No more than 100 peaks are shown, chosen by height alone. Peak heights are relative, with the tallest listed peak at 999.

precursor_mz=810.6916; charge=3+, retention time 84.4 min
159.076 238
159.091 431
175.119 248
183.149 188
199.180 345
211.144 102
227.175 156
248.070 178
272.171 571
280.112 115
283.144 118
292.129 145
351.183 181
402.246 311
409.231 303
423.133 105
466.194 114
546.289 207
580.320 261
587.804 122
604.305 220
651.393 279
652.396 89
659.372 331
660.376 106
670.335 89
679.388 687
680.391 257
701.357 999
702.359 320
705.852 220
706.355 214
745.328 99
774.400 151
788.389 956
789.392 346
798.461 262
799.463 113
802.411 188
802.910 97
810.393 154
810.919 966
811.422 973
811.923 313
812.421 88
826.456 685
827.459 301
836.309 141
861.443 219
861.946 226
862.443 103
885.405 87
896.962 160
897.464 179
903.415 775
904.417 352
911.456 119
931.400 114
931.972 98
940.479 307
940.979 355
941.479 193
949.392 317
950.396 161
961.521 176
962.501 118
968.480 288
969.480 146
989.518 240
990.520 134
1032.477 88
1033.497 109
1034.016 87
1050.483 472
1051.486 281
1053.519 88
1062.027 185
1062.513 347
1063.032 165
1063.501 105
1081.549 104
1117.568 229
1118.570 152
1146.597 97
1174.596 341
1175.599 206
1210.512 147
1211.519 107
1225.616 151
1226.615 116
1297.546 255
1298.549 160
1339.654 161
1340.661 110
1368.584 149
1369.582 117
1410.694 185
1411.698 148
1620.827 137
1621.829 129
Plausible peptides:
  LISDC(cam)SSE(cam)IASC(cam)FDSPSDNLR, probability 0.70
  other, probability 0.30
Measured neutral mass: 2429.053 Da
Assignments:
m/z 175.119: y1
m/z 199.180: a2
m/z 227.175: b2
m/z 351.183: y6++
m/z 402.246: y3
m/z 423.133: internal C(cam)FD
m/z 604.305: y5
m/z 701.357: y6
m/z 702.359: y6 isotope
m/z 788.389: y7
m/z 789.392: y7 isotope
m/z 885.405: y8-H2O
m/z 903.415: y8
m/z 904.417: y8 isotope
m/z 949.392: b8
m/z 950.396: b8 isotope
m/z 1032.477: y9-H2O
m/z 1050.483: y9
m/z 1051.486: y9 isotope
m/z 1210.512: y10
m/z 1211.519: y10 isotope
m/z 1297.546: y11
m/z 1298.549: y11 isotope
m/z 1368.584: y12
m/z 1369.582: y12 isotope

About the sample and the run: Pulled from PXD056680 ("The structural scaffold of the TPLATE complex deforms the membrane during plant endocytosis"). The specimen is from Arabidopsis thaliana. Digestion of the proteins employed trypsin.